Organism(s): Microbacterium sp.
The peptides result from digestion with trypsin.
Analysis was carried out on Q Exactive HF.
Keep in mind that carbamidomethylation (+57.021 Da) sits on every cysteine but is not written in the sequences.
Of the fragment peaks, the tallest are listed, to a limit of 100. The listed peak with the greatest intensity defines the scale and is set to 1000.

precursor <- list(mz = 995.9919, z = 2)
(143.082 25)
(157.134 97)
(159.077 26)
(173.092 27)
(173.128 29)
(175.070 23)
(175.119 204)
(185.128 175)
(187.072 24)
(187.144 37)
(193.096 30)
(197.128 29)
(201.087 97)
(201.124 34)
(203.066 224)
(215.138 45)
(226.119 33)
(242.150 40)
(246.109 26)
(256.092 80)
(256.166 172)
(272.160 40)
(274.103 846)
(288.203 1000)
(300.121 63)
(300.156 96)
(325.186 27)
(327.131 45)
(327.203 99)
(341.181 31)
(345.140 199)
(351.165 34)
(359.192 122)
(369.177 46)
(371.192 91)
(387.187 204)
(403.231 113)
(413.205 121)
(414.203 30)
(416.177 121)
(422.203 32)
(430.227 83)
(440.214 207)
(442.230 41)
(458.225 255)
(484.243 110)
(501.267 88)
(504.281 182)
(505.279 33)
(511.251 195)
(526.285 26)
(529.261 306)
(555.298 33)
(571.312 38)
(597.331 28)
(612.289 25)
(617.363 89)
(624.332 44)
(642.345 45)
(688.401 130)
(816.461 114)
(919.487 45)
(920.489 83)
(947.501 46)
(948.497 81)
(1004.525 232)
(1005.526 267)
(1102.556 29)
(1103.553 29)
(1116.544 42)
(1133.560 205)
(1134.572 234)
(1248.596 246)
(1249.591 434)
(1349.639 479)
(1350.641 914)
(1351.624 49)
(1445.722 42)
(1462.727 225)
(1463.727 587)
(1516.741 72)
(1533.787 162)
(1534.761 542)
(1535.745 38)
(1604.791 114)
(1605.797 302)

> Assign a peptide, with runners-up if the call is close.
1. SDALAALTDEGMQALTDLR | 99%

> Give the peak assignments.
y1 +R 175.119 | y2 +L 288.203 | y3 +D 403.231 | y4 +T 504.281 | y5 +L 617.363 | y6 +A 688.401 | y7 +Q 816.461 | y8 +M 947.501 | y9 +G 1004.525 | y10 +E 1133.560 | y11 +D 1248.596 | y12 +T 1349.639 | y13 +L 1462.727 | y14 +A 1533.787 | y15 +A 1604.791 | b2 +SD 203.066 | b3 +A 274.103 | b4 +L 387.187 | b5 +A 458.225 | b6 +A 529.261 | b7 +L 642.345 | y10-NH3 1116.544 | y13-NH3 1445.722 | y14-NH3 1516.741 | b3-H2O 256.092 | b4-H2O 369.177 | b5-H2O 440.214 | b6-H2O 511.251 | b7-H2O 624.332 | a2 175.070 | a3 246.109 | a4 359.192 | a5 430.227 | a6 501.267 | internal-AA 143.082 | internal-AL-CO 157.134 | internal-DA-CO 159.077 | internal-AL 185.128 | internal-DA 187.072 | internal-LT-CO 187.144 | internal-LT-H2O 197.128 | internal-LT 215.138 | internal-ALA 256.166 | internal-DAL 300.156 | internal-ALAA 327.203 | internal-DALA 371.192 | y9+i 1005.526 | y10+i 1134.572